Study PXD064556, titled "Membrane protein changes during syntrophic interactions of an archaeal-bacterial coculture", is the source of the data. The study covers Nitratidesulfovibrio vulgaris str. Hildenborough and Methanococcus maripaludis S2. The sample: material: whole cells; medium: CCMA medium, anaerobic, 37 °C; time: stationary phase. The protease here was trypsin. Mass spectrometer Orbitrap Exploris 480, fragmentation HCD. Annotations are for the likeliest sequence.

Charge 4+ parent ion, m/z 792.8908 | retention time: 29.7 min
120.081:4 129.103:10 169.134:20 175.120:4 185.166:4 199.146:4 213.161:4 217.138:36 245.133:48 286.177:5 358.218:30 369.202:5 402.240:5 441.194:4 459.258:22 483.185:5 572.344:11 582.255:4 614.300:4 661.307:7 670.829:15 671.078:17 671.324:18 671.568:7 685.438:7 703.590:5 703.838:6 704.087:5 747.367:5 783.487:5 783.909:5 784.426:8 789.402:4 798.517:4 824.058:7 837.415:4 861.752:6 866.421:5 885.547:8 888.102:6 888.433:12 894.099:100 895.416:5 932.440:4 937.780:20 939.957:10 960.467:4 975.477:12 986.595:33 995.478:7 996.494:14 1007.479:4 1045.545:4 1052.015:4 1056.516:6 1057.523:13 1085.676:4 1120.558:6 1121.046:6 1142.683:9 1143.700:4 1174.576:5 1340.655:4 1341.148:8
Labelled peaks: 175.120 is y1, 369.202 is y3, 661.307 is y5, 789.402 is y6, 1007.479 is y8, 995.478 is y17²⁺, 1052.015 is y18²⁺, 1120.558 is y19²⁺, 747.367 is y19³⁺, 824.058 is y21³⁺, 861.752 is y22³⁺, 1340.655 is y23²⁺, 894.099 is y23³⁺, 937.780 is y24³⁺, 703.590 is y24⁴⁺, 975.477 is y25³⁺, 245.133 is b2, 358.218 is b3, 217.138 is a2, 120.081 is imm F, 703.838 is y24⁴⁺ isotope, 704.087 is y24⁴⁺ 2nd isotope, 1341.148 is y23²⁺ isotope
Interpretation: LMLMPLDDHLAHRGDGIFESMKYEHGR
How sure: almost certain, 99%
Theoretical neutral mass: 3167.5103 Da; Protein's organism: Nitratidesulfovibrio vulgaris; Neutral mass: 3167.534 Da; Residues the ladder does not order: L1-M2, A11-E19, S20-M21, Y23-E24, H25-G26
Apparently also in the isolation window: VDNNGVTSLIIGPASK, 2+, precursor 792.94. Ions: 402.240 is y4, 459.258 is y5, 572.344 is y6, 798.517 is y8, 885.547 is y9, 986.595 is y10, 1142.683 is y12